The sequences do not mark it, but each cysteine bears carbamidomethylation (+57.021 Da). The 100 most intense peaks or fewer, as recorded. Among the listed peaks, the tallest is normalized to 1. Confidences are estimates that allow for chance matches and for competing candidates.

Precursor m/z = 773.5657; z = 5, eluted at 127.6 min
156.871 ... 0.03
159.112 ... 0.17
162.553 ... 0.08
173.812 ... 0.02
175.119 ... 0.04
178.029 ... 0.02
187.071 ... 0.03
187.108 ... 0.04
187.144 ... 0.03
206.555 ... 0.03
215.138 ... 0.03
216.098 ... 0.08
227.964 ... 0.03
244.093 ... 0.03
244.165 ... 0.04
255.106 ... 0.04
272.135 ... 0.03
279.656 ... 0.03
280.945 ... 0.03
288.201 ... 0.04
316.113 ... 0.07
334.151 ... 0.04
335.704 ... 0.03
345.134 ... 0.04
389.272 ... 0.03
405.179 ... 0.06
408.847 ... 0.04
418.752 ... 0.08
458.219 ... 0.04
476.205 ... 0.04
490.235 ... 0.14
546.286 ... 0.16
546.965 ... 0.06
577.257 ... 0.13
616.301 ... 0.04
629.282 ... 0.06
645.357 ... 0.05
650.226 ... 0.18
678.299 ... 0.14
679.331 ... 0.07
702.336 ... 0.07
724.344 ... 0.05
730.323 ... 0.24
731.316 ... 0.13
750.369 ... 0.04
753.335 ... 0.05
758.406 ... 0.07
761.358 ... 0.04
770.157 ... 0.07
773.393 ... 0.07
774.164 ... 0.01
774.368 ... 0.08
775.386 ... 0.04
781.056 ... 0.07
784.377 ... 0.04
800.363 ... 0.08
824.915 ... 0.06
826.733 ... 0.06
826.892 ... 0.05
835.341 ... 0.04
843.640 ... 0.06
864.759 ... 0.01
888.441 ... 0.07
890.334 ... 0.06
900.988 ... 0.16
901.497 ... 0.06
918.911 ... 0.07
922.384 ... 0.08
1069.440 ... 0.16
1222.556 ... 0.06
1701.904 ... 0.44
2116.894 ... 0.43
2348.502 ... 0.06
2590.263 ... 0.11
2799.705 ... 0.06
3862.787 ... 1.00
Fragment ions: 244.165 = y2 +PK, 679.331 = y6, 490.235 = y8++ +YH, 1222.556 = y10 +QD, 775.386 = y13++ +TIL, 824.915 = y14++ +V, 781.056 = y20+++, 826.733 = y21+++ +H, 272.135 = b2 +DR, 458.219 = b3 +W, 629.282 = b5 +GN, 730.323 = b6 +T, 2116.894 = b18, 255.106 = b2-NH3, 753.335 = b13-H2O++, 702.336 = a6, 770.157 = precursor-NH3^5, 316.113 = int. DEA
Sequence: DRWGNTPMDEAIHFGHHDVVTILQDYHNAYSPK (confidence 90%)
Elemental formula: C172H247N49O52S; Monoisotopic mass: 3862.7910 Da; Precursor error: +0.3 ppm; Backbone bonds with an ion: 13 of 32; Observed mass: 3862.792 Da; Stretches of unproven order: D1-R2, G4-N5, P7-I12, F14-D18, T21-L23, Q24-D25, Y26-H27, N28-S31, P32-K33

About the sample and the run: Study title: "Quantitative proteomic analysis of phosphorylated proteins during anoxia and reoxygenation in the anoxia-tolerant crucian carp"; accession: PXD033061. Origin (species): Carassius carassius. Sample conditions: material: brain; extract: phosphopeptides (TiO2 enrichment). The proteins were cleaved with trypsin. Recorded on Q Exactive.